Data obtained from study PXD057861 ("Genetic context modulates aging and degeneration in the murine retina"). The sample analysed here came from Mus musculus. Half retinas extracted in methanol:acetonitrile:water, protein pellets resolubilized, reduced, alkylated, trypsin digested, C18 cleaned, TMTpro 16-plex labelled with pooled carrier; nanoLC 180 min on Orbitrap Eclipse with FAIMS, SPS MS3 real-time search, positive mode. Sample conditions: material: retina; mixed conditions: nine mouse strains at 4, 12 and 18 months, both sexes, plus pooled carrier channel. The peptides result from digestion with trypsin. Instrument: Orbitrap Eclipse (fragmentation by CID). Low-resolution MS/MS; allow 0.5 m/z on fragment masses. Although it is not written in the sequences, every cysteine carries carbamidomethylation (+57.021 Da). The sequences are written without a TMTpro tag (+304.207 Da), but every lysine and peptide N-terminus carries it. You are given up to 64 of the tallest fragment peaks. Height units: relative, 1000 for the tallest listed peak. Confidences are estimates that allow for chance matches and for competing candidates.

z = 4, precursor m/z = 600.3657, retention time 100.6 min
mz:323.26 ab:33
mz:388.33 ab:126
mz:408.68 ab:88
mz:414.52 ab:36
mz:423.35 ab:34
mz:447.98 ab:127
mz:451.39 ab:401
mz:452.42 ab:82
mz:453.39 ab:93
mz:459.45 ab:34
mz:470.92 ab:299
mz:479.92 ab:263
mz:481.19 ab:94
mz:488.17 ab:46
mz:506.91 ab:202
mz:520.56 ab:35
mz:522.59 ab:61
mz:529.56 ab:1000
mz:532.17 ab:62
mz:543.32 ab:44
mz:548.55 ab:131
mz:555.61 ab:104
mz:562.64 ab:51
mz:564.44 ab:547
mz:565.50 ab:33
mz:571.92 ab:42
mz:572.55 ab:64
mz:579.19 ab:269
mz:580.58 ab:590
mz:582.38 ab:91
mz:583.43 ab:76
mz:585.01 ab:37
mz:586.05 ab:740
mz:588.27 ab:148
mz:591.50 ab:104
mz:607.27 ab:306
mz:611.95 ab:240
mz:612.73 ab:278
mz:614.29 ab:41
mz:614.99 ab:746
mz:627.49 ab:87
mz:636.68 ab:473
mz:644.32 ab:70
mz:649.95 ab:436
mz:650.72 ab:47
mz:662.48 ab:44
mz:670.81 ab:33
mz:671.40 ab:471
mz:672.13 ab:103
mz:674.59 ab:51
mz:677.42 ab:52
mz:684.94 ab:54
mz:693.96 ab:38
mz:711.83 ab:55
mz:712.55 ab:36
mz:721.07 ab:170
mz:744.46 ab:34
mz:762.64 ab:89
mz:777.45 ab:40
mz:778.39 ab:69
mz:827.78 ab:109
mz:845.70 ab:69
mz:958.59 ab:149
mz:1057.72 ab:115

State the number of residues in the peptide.
Residue count: 12.

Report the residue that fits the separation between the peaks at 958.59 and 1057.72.
Taking the difference yields 99.13, in agreement with valine (V), residue mass 99.07.

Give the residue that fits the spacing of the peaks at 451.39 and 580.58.
Difference 129.19, in line with glutamate (E) (residue mass 129.04).

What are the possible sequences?
YLYTLVITDKEK (confidence 0.99)

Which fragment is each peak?
| m/z | ion |
|---|---|
| 451.39 | y1 |
| 452.42 | y1 iso1 |
| 481.19 | y7^3+ |
| 506.91 | y3^2+ |
| 529.56 | b6^2+ |
| 564.44 | y4^2+ |
| 580.58 | y2 |
| 586.05 | b7^2+ |
| 614.99 | y5^2+ |
| 627.49 | b8-H2O^2+ |
| 636.68 | b8^2+ |
| 671.40 | y6^2+ |
| 693.96 | b9^2+ |
| 721.07 | y7^2+ |
| 744.46 | b3 |
| 845.70 | b4 |
| 958.59 | b5 |
| 1057.72 | b6 |

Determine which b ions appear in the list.
b3, b4, b5, b6, b7, b8 and b9.

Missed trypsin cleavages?
Missed after K10; count 1.

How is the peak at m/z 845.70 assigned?
m/z 845.70: b4, the first 4 residues (YLYT), charge 1+.